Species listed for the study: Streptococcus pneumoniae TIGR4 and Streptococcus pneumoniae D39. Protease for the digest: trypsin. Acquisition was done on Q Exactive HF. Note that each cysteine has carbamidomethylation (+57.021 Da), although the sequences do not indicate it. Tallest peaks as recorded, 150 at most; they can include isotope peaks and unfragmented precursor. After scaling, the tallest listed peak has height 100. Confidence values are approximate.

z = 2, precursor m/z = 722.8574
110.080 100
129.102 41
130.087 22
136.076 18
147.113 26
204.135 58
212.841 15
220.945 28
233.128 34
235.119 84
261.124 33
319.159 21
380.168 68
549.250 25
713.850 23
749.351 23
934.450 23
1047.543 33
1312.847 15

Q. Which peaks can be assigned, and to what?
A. 129.102 = y1-H2O, 130.087 = y1-NH3, 136.076 = Imm-Y, 147.113 = y1, 204.135 = y2, 233.128 = internal PY-CO, 235.119 = b2, 261.124 = internal PY, 319.159 = y3, 380.168 = b3-H2O, 549.250 = y5, 713.850 = prec-H2O(2+), 934.450 = y9, 1047.543 = y10

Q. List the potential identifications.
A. HPYINASLTEDGK (confidence 99%)